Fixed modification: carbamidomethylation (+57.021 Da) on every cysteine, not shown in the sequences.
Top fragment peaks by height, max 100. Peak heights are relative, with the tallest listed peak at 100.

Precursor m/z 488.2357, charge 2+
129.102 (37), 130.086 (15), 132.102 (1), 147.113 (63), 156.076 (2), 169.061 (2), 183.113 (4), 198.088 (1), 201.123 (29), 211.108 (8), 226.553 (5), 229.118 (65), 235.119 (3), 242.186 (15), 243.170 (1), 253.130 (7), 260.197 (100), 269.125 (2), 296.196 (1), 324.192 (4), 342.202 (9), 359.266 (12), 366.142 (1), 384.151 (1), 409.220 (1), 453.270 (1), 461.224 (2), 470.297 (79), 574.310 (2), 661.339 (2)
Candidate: EGGASLAHPH, 90%
Calculated mass: 974.4570 Da; Matched intensity: 4%; Backbone bonds with an ion: 5 of 9; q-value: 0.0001; Protein: Galactose-1-phosphate uridylyltransferase (Ferpe_0462, H9UAQ8); Protein positions: 156-165; Species: Fervidobacterium pennivorans; Measured neutral mass: 974.457 Da; Specificity: one end was not made by the enzyme; Order not fixed by the main ion series: E1-A4, A7-H8
Identified fragments: 156.076 y1, 253.130 y2, 461.224 y4, 574.310 y5, 661.339 y6, 235.119 y2-18, 169.061 b2-18, 384.151 b5-18

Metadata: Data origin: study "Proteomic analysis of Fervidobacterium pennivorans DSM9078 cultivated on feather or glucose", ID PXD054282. In terms of species, the sample is from Fervidobacterium pennivorans DSM 9078. Conditions of this sample: strain: DSM 9078; genome: CP003260. Digestion protease: trypsin. Instrument used: Orbitrap Exploris 480.